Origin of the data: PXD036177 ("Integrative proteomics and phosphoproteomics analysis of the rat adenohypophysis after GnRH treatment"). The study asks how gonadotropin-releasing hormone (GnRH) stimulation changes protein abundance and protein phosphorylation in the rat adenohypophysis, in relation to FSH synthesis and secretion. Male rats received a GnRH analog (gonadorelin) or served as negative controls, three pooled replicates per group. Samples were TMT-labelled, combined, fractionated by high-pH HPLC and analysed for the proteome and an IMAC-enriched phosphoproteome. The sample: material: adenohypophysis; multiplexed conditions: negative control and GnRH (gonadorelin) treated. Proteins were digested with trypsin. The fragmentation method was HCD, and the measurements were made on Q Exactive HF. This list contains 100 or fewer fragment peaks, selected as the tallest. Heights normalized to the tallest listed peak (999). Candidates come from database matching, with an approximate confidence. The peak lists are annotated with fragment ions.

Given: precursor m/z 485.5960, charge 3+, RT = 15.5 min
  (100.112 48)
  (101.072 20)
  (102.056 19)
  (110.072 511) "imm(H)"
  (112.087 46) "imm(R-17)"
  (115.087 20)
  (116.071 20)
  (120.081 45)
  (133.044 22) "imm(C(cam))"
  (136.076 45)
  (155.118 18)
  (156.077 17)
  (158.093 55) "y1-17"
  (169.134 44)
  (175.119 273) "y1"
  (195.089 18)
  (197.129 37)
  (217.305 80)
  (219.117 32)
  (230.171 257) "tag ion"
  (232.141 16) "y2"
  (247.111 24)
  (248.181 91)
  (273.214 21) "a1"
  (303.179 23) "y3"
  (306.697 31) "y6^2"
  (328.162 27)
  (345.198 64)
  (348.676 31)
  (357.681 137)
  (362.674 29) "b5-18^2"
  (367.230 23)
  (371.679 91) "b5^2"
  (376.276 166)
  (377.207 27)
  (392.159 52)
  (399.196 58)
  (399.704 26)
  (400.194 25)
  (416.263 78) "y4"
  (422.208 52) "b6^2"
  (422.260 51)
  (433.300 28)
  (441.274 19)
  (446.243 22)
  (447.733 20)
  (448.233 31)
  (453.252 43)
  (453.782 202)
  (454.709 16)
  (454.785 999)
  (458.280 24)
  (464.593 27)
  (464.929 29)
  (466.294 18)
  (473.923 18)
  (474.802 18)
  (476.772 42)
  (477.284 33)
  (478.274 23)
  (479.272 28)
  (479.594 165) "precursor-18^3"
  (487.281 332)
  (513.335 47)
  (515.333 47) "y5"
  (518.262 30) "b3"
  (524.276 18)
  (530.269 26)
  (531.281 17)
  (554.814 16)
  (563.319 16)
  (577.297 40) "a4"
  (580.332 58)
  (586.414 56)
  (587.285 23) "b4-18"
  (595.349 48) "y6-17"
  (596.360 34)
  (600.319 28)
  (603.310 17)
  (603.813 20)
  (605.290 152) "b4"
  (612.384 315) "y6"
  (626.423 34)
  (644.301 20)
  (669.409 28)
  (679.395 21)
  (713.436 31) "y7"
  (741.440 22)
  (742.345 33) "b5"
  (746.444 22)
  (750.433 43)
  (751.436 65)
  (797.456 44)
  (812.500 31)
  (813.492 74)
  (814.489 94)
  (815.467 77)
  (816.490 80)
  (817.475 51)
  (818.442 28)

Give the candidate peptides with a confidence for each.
{"[+229.1629]-AC[+57.0215]GSHTPVLAGR": "99%"}

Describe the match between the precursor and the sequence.
The calculated m/z comes out at 485.5960, for an error of -0.1 ppm.

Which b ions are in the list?
b3, b4, b5 and b6.